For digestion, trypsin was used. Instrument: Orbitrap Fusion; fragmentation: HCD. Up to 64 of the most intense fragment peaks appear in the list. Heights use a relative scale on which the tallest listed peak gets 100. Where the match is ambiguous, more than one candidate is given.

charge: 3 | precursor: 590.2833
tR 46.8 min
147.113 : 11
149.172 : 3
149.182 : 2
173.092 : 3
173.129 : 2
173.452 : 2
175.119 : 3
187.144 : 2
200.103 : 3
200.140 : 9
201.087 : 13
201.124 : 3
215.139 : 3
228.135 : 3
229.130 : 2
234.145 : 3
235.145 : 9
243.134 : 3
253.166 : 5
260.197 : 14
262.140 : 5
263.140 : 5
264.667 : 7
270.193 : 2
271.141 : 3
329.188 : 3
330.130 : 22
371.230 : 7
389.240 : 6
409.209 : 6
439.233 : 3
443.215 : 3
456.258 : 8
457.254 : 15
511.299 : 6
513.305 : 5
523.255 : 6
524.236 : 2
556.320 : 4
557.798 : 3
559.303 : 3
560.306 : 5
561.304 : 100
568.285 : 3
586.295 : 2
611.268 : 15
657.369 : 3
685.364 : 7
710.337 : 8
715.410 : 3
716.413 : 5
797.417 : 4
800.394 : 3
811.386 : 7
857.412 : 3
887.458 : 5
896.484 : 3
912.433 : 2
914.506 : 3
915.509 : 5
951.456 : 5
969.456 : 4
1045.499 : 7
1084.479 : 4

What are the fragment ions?
y1 +K	147.113
y2 +D	262.140
y3 +F	409.209
y4 +D	524.236
y5 +S	611.268
y6 +V	710.337
y7 +T	811.386
y8 +T	912.433
y9 +G	969.456
y10 +N(+0.98)	1084.479
b4	457.254
b4²⁺	229.130
b5 +V	556.320
b6 +E	685.364
b7 +N(+0.98)	800.394
b8 +G	857.412
a6	657.369

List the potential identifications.
1) RKGDVEN(+0.98)GTTVSDFDK, firm

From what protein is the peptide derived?
Elongation factor G (HMPREF3221_00099, A0A133PEA7), residues 40 to 55; the same sequence is also encoded elsewhere (other genes: 1).

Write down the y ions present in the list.
y1, y2, y3, y4, y5, y6, y7, y8, y9 and y10.

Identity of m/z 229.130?
Ion b4²⁺ is the peak at m/z 229.130: the first 4 residues (RKGD), charge 2+.